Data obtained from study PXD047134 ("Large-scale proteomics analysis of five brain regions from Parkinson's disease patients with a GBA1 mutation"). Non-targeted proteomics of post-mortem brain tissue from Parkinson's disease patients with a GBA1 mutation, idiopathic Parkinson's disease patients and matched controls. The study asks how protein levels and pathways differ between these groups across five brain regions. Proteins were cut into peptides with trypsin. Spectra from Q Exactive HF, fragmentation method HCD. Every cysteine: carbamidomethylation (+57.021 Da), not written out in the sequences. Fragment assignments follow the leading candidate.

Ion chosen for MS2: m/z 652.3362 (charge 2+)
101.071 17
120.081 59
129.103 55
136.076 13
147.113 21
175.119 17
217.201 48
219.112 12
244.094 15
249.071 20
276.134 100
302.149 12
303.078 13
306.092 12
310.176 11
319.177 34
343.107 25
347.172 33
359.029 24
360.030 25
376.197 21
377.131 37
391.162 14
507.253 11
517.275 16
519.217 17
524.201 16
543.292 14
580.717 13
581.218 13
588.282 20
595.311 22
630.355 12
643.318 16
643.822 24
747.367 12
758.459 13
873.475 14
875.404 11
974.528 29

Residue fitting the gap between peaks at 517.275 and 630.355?
Here the gap is 113.080, a match for leucine or isoleucine (L/I) with its residue mass of 113.084.

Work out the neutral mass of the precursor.
1302.658 Da. Working: subtract the proton mass 1.00728 from the m/z, then multiply by 2.

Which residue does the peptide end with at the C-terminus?
Arginine, written R.

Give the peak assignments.
- 175.119: y(1) +R
- 517.275: y(4) +VNE
- 630.355: y(5) +L
- 758.459: y(6) +K
- 873.475: y(7) +D
- 974.528: y(8) +T
- 595.311: y(10)++ +SQ
- 543.292: y(9)-NH3++
- 302.149: a(3)
- 643.318: precursor-H2O++
- 643.822: precursor-NH3++
- 101.071: Imm-Q

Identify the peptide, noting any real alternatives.
NSQTDKLVNER (very high)

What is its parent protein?
Sodium/potassium-transporting ATPase subunit alpha-2 (ATP1A2, P50993), residues 835 to 845.

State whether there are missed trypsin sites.
It contains 1, located after K6.

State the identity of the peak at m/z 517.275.
That's y(4) at m/z 517.275, in other words the last 4 residues (VNER), charge 1+.

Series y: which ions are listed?
y1, y4, y5, y6, y7, y8 and y10.